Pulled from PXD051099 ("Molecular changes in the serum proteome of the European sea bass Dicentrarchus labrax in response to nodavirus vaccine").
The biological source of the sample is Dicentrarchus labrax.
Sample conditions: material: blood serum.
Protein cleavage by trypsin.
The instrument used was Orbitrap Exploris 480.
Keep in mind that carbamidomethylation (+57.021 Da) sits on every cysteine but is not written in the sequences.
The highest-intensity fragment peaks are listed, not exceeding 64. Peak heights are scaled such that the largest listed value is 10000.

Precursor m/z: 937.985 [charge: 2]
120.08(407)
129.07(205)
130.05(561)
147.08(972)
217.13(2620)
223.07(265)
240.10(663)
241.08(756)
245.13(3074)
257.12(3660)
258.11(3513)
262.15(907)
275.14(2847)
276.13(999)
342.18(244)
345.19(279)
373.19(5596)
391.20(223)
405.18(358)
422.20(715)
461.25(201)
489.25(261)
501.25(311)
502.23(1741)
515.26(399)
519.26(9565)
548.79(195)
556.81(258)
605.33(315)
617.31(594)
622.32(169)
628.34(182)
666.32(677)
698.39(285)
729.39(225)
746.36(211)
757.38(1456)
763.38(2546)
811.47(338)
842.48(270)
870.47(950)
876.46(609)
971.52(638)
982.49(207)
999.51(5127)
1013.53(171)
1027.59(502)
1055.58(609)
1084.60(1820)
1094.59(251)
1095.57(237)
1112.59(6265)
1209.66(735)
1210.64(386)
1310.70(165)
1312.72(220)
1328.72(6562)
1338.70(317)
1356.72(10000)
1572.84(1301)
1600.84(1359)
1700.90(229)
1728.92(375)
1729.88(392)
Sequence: VSDGRLEIELPFPFQQ [almost certain, 99%]
Modifications: none | Calculated monoisotopic mass: 1873.9574 Da | Taxon: Dicentrarchus labrax | Stretches of unproven order: V1-R5
Explained peaks:
  120.08 immonium F
  129.07 y1-H2O
  130.05 y1-NH3
  147.08 y1
  217.13 int(PF-CO)
  245.13 int(PF)
  257.12 y2-H2O
  258.11 y2-NH3
  275.14 y2
  276.13 int(FQ)
  342.18 int(PFP)
  373.19 int(PFQ)
  405.18 y3-NH3
  422.20 y3
  489.25 int(PFPF)
  501.25 y4-H2O
  502.23 y4-NH3
  515.26 b5
  519.26 y4
  556.81 b10^2+
  605.33 b11^2+
  617.31 int(PFPFQ)
  628.34 b6
  666.32 y5
  729.39 a7
  746.36 y6-NH3
  757.38 b7
  763.38 y6
  870.47 b8
  876.46 y7
  971.52 a9
  982.49 b9-NH3
  999.51 b9
  1084.60 a10
  1094.59 b10-H2O
  1095.57 b10-NH3
  1112.59 b10
  1209.66 b11
  1328.72 a12
  1338.70 b12-H2O
  1356.72 b12
  1572.84 a14
  1600.84 b14